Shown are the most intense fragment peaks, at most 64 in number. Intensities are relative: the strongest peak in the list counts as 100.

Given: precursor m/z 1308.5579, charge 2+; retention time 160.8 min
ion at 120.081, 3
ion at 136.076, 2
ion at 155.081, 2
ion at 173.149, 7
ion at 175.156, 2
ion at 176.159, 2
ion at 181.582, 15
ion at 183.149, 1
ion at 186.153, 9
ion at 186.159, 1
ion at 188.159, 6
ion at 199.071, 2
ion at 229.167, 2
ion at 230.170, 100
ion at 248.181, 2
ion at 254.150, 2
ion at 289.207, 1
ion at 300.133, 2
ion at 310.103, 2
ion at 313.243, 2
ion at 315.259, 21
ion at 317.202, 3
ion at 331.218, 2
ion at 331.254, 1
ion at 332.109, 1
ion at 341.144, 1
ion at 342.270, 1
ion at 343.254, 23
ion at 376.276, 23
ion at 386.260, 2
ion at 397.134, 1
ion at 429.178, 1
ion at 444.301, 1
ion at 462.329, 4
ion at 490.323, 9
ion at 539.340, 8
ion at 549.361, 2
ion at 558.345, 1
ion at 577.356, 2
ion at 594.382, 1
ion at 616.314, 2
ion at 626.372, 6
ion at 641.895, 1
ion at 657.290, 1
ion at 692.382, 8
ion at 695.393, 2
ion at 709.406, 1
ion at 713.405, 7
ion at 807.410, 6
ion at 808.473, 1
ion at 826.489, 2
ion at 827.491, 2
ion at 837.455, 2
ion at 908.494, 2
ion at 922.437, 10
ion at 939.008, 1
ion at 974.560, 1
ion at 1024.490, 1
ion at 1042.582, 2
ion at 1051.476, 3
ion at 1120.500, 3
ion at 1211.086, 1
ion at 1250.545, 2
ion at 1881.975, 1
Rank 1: (tmt)-IFSDDDES(ph)EES(ph)FLSSYK(tmt)
ID confidence: 99%
Molecular formula: C103[13C]8H166N20[15N]2O46P2
Calculated monoisotopic mass: 2615.1011 Da
Intensity explained: 73%
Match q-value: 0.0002
Protein's organism: Plasmodium falciparum
Neutral mass: 2615.101 Da
Order taken from the database: S8-F12
Ion assignments:
120.081,imm F
136.076,imm Y
230.170,cleaved tag
315.259,a1
343.254,b1
376.276,y1
462.329,a2
490.323,b2
539.340,y2
549.361,a3
577.356,b3
626.372,y3
692.382,b4
695.393,y4-H2O
713.405,y4
807.410,b5
808.473,y5-H2O
826.489,y5
827.491,y5 iso1
922.437,b6
1042.582,y7-H3PO4
1051.476,b7
1120.500,b8-H3PO4

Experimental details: Species of origin: Plasmodium falciparum 3D7. Experimental condition: strain: 3D7 DiCre PP7-HA:loxP; material: schizonts (saponin-lysed parasite pellet); medium: RPMI 1640 with Albumax II in human erythrocytes; extract: SMOAC phosphopeptide enrichment, basic reversed-phase fractionation; tmt channels: vehicle (DMSO) vs rapamycin-induced PP7 disruption, 5 each; fraction: fraction 4. The digest was prepared with trypsin. Instrument and fragmentation method: Orbitrap Eclipse, HCD.